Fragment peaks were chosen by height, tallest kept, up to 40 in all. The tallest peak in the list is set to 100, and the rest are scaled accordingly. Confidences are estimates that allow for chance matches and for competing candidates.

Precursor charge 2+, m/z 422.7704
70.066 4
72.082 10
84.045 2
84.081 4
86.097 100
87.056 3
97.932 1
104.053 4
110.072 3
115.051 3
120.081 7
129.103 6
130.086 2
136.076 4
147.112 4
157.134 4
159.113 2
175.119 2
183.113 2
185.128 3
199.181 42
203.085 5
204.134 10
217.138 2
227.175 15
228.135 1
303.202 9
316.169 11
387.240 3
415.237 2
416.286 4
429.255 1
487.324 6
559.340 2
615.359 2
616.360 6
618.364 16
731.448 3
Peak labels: y1 147.112; y2 204.134; y3 303.202; y4 416.286; y5 487.324; y6 618.364; y7 731.448; b2 227.175; b4 429.255; y1-H2O 129.103; y1-NH3 130.086; a2 199.181; int. AL-CO 157.134; int. AL 185.128; int. MA 203.085; int. LMA 316.169; int. MALV 415.237; immonium V 72.082; immonium K-NH3 84.081; immonium L/I 86.097; immonium M 104.053
Interpretation: LLMALVGK [secure]
PTMs: none
Calculated mass: 843.5252 Da
Precursor mass error: +1.2 ppm
Bonds covered: 7 of 7
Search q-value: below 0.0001
Organism: Nematostella vectensis
Neutral mass: 843.526 Da

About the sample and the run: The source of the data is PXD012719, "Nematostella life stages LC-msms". The sample was obtained from Nematostella vectensis. The study compares proteomes, especially toxin abundances, across life stages of the sea anemone Nematostella vectensis. Unfertilized eggs (4 replicates) were re-run separately from other stages to avoid carry-over of abundant adult toxins, and one adult female sample was re-run for comparability with the earlier dataset. Enzyme used for proteolysis: trypsin. Fragmentation was carried out by HCD, with Q Exactive as the instrument.